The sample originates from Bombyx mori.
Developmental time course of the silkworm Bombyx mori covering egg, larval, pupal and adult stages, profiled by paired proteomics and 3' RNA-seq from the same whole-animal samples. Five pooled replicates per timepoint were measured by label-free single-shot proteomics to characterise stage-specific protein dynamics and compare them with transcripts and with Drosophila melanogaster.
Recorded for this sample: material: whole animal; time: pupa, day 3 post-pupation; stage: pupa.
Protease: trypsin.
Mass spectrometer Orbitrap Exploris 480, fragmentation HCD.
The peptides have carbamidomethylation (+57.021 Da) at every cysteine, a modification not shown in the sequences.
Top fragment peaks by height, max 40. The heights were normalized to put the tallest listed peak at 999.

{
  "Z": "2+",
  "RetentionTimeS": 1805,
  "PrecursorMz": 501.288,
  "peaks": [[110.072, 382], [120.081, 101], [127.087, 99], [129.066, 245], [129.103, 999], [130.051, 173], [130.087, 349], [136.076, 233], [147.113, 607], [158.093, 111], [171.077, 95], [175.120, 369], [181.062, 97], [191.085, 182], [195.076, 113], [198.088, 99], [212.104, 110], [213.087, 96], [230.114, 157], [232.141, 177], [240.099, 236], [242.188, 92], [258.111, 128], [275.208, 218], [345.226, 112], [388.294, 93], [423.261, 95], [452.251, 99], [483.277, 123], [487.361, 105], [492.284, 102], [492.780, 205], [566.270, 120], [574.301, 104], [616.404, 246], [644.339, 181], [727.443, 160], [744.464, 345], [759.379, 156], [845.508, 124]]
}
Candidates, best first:
#1 (+42.01)-NTQEVIKK - 0.90
PTMs: acetylation on the N-terminus
Intensity explained: 57%
Neutral mass: 1000.561 Da
Annotation:
mz,ion
129.066,a_1
129.103,y_1-H2O
130.087,y_1-NH3
147.113,y_1
230.114,a_2
240.099,b_2-H2O
242.188,IK internal
258.111,b_2
275.208,y_2
388.294,y_3
423.261,y_7++
487.361,y_4
492.284,precursor-H2O++
492.780,precursor-NH3++
616.404,y_5
727.443,y_6-NH3
744.464,y_6
845.508,y_7